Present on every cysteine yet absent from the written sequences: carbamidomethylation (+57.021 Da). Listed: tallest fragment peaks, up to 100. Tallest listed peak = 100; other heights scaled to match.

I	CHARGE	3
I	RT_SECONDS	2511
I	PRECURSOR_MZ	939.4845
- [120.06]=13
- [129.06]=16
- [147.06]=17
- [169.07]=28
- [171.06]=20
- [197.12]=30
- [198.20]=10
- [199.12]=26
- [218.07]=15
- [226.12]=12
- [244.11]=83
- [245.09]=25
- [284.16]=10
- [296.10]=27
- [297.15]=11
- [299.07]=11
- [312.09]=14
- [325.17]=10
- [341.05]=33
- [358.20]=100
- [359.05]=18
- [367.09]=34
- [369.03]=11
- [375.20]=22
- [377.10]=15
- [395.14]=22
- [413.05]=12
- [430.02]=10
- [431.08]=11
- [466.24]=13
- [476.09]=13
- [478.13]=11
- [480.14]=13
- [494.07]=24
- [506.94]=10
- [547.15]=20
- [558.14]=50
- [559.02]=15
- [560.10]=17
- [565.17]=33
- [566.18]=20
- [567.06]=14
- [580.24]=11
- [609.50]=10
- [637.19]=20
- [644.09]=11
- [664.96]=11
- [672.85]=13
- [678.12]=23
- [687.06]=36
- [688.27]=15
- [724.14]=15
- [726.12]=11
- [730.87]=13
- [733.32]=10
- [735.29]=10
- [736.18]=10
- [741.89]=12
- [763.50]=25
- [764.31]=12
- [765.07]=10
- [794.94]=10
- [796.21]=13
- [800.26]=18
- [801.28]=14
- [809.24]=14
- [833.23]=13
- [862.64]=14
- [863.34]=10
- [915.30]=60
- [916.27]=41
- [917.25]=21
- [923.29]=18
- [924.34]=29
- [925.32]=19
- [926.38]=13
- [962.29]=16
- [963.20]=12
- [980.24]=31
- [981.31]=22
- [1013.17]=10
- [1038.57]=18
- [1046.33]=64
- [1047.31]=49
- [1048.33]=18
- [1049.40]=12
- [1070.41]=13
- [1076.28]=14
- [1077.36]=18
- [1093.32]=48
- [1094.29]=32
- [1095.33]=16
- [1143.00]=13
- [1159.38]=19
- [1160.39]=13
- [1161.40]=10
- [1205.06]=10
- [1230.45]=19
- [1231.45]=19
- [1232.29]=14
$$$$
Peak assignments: 147.06: y1, 244.11: y2, 358.20: y3, 558.14: y5, 687.06: y6, 800.26: y7, 915.30: y8, 1046.33: y9, 1159.38: y10, 580.24: y10++, 1230.45: y11, 763.50: y14++, 637.19: b5, 724.14: b6, 923.29: b8, 980.24: b9, 1093.32: b10, 341.05: y3-NH3, 962.29: b9-H2O, 1076.28: b10-NH3, 478.13: a4, 120.06: Imm-F, 359.05: y3 M+1, 559.02: y5 M+1, 916.27: y8 M+1, 981.31: b9 M+1, 1047.31: y9 M+1, 1094.29: b10 M+1, 1160.39: y10 M+1
Matches:
#1 IFNMMSAQGIPTPVVALMDLESINPK [99%]
Formula: C125H206N30O37S3 | Calculated monoisotopic mass: 2815.4322 Da | Bonds covered: 16 of 25 | Source protein: Pre-rRNA-processing protein TSR1 homolog (Tsr1, Q9VP47)

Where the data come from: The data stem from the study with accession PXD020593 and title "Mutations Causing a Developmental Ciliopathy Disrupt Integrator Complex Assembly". Organisms in this study: Drosophila melanogaster and Homo sapiens. Conditions of this sample: strain: S2. The protein sample was treated with trypsin for digestion. Which instrument? Orbitrap Fusion. Fragment masses are of low resolution, good to about 0.5 m/z.